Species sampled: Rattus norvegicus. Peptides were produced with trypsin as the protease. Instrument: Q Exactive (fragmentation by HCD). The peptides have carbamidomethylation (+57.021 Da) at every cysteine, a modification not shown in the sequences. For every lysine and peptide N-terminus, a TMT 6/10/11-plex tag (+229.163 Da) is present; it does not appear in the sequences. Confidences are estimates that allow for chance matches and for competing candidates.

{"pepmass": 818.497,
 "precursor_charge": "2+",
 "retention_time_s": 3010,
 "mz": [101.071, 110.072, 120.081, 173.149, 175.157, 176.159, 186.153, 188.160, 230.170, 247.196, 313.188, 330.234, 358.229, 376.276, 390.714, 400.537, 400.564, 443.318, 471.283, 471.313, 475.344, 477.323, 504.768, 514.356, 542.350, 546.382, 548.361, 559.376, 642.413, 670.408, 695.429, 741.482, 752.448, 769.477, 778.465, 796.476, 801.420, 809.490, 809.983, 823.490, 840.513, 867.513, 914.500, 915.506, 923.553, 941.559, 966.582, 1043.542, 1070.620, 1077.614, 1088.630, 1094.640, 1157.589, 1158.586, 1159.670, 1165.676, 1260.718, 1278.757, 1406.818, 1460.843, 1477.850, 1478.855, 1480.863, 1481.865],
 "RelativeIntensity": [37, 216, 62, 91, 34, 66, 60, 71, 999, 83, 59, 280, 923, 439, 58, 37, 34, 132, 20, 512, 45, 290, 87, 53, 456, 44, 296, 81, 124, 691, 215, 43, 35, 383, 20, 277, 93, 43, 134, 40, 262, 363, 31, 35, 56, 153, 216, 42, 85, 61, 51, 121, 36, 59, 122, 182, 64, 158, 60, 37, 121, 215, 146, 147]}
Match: QLAQVATFATK
Posterior probability: 0.99
Elemental formula: C69[13C]8H128N16[15N]2O20 | Calculated monoisotopic mass: 1634.9761 Da | Backbone bonds with an ion: 10 of 10 | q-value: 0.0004 | Neutral mass: 1634.979 Da
Fragment assignments:
m/z 230.170: tag ion
m/z 358.229: b1
m/z 670.408: b4
m/z 471.313: b2
m/z 542.350: b3
m/z 376.276: y1
m/z 769.477: b5
m/z 867.513: y6
m/z 548.361: y3
m/z 477.323: y2
m/z 330.234: a1
m/z 796.476: y5
m/z 840.513: b6
m/z 966.582: y7
m/z 695.429: y4
m/z 1165.676: y9
m/z 1278.757: y10
m/z 941.559: b7
m/z 809.983: precursor-NH3^2
m/z 443.318: a2
m/z 642.413: a4
m/z 1159.670: b9
m/z 1094.640: y8
m/z 1070.620: b8-H2O
m/z 1260.718: b10
m/z 120.081: immonium F
m/z 1077.614: y8-NH3
m/z 313.188: int. LAQ
m/z 923.553: b7-H2O
m/z 514.356: a3
m/z 1088.630: b8
m/z 809.490: precursor-H2O^2
m/z 741.482: a5
m/z 823.490: b6-NH3
m/z 101.071: immonium Q
m/z 752.448: b5-NH3
m/z 778.465: y5-H2O